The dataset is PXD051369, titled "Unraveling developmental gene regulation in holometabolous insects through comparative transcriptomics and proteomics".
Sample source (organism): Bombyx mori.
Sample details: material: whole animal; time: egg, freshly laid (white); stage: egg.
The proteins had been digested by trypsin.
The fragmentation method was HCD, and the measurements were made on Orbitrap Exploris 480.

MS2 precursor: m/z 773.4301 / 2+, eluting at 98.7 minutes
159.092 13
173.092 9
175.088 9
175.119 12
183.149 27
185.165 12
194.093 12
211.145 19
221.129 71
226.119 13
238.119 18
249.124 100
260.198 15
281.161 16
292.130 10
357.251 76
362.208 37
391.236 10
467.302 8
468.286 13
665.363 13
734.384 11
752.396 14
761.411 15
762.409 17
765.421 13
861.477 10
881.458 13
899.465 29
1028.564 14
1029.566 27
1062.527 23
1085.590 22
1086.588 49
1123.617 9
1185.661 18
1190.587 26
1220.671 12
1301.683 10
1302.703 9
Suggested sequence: TFLVGPAVGDTIEVK (prob. 0.90)
PTMs: none
Chemical formula: C71H116N16O22
Calculated monoisotopic mass: 1544.8450 Da
Error: +0.4 ppm
Bonds covered: 5 of 14
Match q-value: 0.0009
Residues the ladder does not order: T1-F2, P6-V8, G9-K15
Matched peaks:
| m/z | ion |
|---|---|
| 761.411 | y7 |
| 1028.564 | y10 |
| 1085.590 | y11 |
| 249.124 | b2 |
| 362.208 | b3 |
| 221.129 | a2 |
| 226.119 | internal-GPA |